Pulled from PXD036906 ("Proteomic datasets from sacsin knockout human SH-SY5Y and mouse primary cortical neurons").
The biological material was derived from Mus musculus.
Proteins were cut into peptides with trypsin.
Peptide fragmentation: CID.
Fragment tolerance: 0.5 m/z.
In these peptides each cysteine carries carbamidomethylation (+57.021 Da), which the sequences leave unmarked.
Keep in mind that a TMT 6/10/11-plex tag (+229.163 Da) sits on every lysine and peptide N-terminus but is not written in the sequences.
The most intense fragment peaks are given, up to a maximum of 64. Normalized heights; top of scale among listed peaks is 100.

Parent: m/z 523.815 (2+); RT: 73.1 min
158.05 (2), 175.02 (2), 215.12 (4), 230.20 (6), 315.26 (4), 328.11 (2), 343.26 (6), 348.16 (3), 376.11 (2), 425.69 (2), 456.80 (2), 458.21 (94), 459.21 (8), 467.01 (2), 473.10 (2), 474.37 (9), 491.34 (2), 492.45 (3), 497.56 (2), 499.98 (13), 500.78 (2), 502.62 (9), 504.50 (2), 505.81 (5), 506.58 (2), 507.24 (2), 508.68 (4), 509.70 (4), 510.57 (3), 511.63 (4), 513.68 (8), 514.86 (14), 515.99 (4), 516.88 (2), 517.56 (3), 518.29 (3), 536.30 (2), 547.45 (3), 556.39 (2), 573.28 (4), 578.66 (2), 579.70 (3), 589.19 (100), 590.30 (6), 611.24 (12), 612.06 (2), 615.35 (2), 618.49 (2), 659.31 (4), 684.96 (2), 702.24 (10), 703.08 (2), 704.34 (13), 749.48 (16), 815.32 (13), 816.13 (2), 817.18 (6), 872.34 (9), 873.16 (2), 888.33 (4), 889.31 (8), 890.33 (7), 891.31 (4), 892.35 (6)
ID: IMDILGR - 0.99
Mods: only the fixed ones; Theoretical neutral mass: 1045.6157 Da; Explained intensity: 61%; Source protein: Dedicator of cytokinesis protein 3 (Dock3, Q8CIQ7)
Peaks accounted for: 589.19: b3+ | 458.21: y4+ | 514.86: precursor-H2O++ | 815.32: b5+ | 704.34: y6+ | 702.24: b4+ | 474.37: b2+ | 872.34: b6+ | 459.21: y4+ isotope | 343.26: b1+ | 590.30: b3+ isotope | 315.26: a1+ | 573.28: y5+ | 175.02: y1+ | 703.08: b4+ isotope | 873.16: b6+ isotope | 816.13: b5+ isotope